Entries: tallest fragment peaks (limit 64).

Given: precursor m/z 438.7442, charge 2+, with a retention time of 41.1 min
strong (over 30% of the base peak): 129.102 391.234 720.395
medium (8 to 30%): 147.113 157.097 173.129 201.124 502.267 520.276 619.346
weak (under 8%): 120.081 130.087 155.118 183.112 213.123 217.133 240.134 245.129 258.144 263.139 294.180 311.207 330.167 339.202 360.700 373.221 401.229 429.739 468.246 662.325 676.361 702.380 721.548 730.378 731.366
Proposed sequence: GVTVEPFK, almost certain, 99%
PTMs: none | Calculated monoisotopic mass: 875.4753 Da | Cleavages seen: 6 of 7 | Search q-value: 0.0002 | Protein match: Leucine aminopeptidase A (lapA, Q2U1F3) | Position in protein: 144-151 | Organism: Aspergillus oryzae | Observed mass: 875.474 Da | Order not shown by the fragments: G1-V2
Explained peaks:
* 120.08 = F immonium
* 129.10 = a2
* 130.09 = y1-NH3
* 147.11 = y1
* 157.10 = b2
* 173.13 = internal VT-CO
* 183.11 = internal VT-H2O
* 201.12 = internal VT
* 217.13 = internal PF-CO
* 240.13 = b3-H2O
* 245.13 = internal PF
* 258.14 = b3
* 294.18 = y2
* 330.17 = internal TVE
* 339.20 = b4-H2O
* 360.70 = y6++
* 373.22 = y3-H2O
* 391.23 = y3
* 401.23 = y7-H2O++
* 429.74 = prec-H2O++
* 468.25 = b5-H2O
* 502.27 = y4-H2O
* 520.28 = y4
* 619.35 = y5
* 702.38 = y6-H2O
* 720.40 = y6
* 730.38 = b7

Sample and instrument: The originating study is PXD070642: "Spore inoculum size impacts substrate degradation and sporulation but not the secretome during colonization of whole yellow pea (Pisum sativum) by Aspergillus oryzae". The study's record names Lathyrus oleraceus and Aspergillus oryzae RIB40. Sample conditions: material: aqueous extract of colonized pea; time: 7 days; medium: whole yellow pea (solid-state fermentation). The protease here was trypsin. Acquired on Orbitrap Exploris 480.